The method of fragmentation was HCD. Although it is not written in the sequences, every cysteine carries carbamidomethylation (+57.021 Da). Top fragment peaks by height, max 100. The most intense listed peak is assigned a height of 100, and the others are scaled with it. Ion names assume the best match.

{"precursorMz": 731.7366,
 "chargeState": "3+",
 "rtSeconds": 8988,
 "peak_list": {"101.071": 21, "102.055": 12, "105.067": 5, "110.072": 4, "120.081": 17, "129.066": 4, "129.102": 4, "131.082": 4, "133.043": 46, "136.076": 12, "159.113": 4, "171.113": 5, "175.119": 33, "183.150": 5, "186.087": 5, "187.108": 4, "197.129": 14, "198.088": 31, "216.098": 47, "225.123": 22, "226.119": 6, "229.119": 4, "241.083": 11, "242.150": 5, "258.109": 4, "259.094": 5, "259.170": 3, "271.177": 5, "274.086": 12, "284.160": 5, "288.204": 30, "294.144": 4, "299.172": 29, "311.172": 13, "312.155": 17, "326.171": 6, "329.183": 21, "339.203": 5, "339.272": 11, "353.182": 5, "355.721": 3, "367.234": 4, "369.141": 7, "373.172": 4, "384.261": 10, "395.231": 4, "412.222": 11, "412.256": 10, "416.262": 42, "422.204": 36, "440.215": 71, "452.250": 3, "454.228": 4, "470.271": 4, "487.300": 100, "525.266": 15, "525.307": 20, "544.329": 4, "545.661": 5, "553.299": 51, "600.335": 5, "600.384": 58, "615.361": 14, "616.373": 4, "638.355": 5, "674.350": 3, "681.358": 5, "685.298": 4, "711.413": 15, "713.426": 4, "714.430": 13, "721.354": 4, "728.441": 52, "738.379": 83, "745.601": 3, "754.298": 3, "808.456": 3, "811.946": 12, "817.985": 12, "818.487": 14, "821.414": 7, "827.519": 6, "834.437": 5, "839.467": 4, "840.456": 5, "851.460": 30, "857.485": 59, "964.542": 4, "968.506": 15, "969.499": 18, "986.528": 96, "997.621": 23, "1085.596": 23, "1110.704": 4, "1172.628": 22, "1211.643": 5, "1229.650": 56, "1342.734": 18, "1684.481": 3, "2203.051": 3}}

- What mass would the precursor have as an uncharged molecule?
  (m/z − 1.00728) × 3 = 2192.188 Da.

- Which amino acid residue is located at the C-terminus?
  R, that is, arginine.

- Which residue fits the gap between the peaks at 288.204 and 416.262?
  The difference is 128.058, which corresponds to glutamine (Q), residue mass 128.059.

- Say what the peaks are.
  m/z 101.071: imm Q
m/z 102.055: imm E
m/z 159.113: internal SV-28
m/z 171.113: internal GL
m/z 175.119: y1
m/z 186.087: internal QG
m/z 187.108: internal SV
m/z 197.129: a2
m/z 198.088: internal SQ-18
m/z 216.098: internal SQ
m/z 225.123: b2
m/z 229.119: internal VE
m/z 241.083: internal EE-18
m/z 242.150: internal QI
m/z 258.109: internal EQ
m/z 259.094: internal EE
m/z 271.177: y2-17
m/z 284.160: a3
m/z 288.204: y2
m/z 294.144: b3-18
m/z 299.172: internal IQG
m/z 311.172: internal LSQ-18
m/z 312.155: b3
m/z 329.183: internal LSQ
m/z 373.172: internal GSVE
m/z 412.222: a4
m/z 412.256: internal IQGL
m/z 416.262: y3
m/z 422.204: b4-18
m/z 440.215: b4
m/z 470.271: y4-17
m/z 487.300: y4
m/z 525.307: a5
m/z 553.299: b5
m/z 600.384: y5
m/z 681.358: b6
m/z 711.413: y6-17
m/z 721.354: b7-17
m/z 728.441: y6
m/z 738.379: b7
m/z 811.946: y15-18^2
m/z 834.437: b8-17
m/z 839.467: y7-18
m/z 840.456: y7-17
m/z 851.460: b8
m/z 857.485: y7
m/z 964.542: b9
m/z 969.499: y8-17
m/z 986.528: y8
m/z 1085.596: y9
m/z 1172.628: y10
m/z 1211.643: y11-18
m/z 1229.650: y11
m/z 1342.734: y12

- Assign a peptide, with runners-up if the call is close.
  [Gln->pyro-Glu]-QLSQIQGLIGSVEEQLAQLR
Confidence in the match: 0.99